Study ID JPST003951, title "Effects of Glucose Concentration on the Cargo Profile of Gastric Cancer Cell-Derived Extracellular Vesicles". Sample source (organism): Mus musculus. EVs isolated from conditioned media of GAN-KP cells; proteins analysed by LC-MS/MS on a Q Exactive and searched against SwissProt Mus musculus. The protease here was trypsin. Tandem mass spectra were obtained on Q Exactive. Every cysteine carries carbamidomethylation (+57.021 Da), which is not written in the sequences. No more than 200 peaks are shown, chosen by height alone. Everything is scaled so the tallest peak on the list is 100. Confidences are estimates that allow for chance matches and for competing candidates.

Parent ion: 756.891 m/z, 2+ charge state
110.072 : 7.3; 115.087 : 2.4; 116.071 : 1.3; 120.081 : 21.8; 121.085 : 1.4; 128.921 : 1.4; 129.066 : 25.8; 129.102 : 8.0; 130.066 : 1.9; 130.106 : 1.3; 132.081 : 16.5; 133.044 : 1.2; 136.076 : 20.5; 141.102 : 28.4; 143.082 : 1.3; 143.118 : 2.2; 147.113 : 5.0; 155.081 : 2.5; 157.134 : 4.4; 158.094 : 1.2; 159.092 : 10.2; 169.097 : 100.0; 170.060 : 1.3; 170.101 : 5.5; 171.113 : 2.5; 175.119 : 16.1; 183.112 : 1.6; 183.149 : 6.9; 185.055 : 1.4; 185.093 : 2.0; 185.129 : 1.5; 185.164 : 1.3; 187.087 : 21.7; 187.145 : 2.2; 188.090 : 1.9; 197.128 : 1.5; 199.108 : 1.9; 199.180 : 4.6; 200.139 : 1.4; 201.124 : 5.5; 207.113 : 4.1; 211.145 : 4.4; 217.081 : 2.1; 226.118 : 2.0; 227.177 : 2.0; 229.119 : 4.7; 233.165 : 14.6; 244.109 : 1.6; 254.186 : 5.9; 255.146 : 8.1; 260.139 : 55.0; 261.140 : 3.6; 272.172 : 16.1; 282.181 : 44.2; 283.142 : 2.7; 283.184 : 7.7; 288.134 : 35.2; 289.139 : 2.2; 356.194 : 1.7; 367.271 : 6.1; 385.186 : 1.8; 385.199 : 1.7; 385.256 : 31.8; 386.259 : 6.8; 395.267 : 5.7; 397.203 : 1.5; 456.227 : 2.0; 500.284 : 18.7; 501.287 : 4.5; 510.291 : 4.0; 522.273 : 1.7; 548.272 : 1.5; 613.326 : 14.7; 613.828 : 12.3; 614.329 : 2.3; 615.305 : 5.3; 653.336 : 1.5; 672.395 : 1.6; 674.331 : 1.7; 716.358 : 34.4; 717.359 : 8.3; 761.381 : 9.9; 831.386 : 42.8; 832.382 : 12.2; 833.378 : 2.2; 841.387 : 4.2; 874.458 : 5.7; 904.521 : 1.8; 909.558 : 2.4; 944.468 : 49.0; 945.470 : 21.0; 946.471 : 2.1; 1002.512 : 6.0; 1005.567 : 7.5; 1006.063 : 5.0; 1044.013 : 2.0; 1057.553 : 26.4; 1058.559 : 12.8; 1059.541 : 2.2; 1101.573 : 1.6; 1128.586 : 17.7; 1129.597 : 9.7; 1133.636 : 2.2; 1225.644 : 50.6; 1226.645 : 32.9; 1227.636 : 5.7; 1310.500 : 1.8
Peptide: TWPAIIDTDDLPR
ID confidence: high
PTMs: none | Theoretical neutral mass: 1511.7620 Da | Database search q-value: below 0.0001 | Protein match: Disco-interacting protein 2 homolog B (Dip2b, Q3UH60) | Location: 1124-1136 | Species: Mus musculus | Precursor neutral mass: 1511.767 Da
Annotation: {"141.102": "int(PA-CO)", "157.134": "int(AI-CO)", "158.094": "y1-NH3", "159.092": "Imm-W", "169.097": "int(PA)", "170.101": "int(PA) M+1", "175.119": "y1", "183.149": "int(LP-CO)", "185.129": "int(AI)", "199.180": "int(II-CO)", "201.124": "int(ID-CO)", "211.145": "int(LP)", "217.081": "int(DT)", "227.177": "int(II)", "229.119": "int(ID)", "255.146": "y2-NH3", "260.139": "a2", "261.140": "a2 M+1", "272.172": "y2", "282.181": "int(PAI)", "283.184": "int(PAI) M+1", "288.134": "b2", "289.139": "b2 M+1", "385.186": "b3", "385.256": "y3", "386.259": "y3 M+1", "395.267": "int(PAII)", "456.227": "b4", "500.284": "y4", "501.287": "y4 M+1", "510.291": "int(PAIID)", "613.326": "y11++", "613.828": "y11++ M+1", "614.329": "y11++ M+2", "615.305": "y5", "716.358": "y6", "717.359": "y6 M+1", "831.386": "y7", "832.382": "y7 M+1", "833.378": "y7 M+2", "944.468": "y8", "945.470": "y8 M+1", "946.471": "y8 M+2", "1057.553": "y9", "1058.559": "y9 M+1", "1128.586": "y10", "1129.597": "y10 M+1", "1225.644": "y11", "1226.645": "y11 M+1"}